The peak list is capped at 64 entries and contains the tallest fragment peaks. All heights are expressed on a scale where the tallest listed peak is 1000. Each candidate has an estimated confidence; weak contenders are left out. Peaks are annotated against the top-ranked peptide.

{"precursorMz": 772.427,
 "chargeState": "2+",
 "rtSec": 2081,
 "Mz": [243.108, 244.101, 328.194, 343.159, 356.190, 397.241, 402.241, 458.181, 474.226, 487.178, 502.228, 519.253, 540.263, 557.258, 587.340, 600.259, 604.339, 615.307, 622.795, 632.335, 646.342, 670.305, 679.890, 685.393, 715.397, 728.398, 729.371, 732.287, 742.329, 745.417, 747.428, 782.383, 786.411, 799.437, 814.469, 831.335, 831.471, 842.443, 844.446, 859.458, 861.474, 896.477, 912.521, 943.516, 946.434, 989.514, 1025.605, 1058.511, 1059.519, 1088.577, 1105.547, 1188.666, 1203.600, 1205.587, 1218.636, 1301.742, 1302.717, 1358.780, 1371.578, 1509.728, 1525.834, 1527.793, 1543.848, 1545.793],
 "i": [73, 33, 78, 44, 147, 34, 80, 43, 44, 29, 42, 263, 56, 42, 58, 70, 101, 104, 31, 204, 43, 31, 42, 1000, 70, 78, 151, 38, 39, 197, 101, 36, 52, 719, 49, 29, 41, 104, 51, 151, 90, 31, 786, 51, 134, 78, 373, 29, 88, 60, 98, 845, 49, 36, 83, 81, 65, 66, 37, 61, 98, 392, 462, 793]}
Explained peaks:
| m/z | ion |
|---|---|
| 243.108 | b3+ |
| 328.194 | a4+ |
| 356.190 | b4+ |
| 397.241 | int(PSVL) |
| 402.241 | y3+ |
| 502.228 | b5-NH3+ |
| 519.253 | b5+ |
| 604.339 | a6+ |
| 615.307 | b6-NH3+ |
| 632.335 | b6+ |
| 679.890 | y12++ |
| 685.393 | y6+ |
| 728.398 | b7-NH3+ |
| 745.417 | b7+ |
| 799.437 | y7+ |
| 831.471 | a8+ |
| 842.443 | b8-NH3+ |
| 859.458 | b8+ |
| 912.521 | y8+ |
| 1025.605 | y9+ |
| 1188.666 | y10+ |
| 1301.742 | y11+ |
| 1358.780 | y12+ |
| 1543.848 | precursor+ |
Likeliest peptide: NAGIYILNPSVLNR (confidence 0.99)
Molecular formula: C69H114N20O20; Monoisotopic mass: 1542.8518 Da; Backbone bonds with an ion: 8 of 13; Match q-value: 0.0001; Protein's organism: Periconia digitata

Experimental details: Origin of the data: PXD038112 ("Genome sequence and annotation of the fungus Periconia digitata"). The sample was prepared from Periconia digitata. Proteolytic enzyme: trypsin. The instrument in this experiment was timsTOF Pro.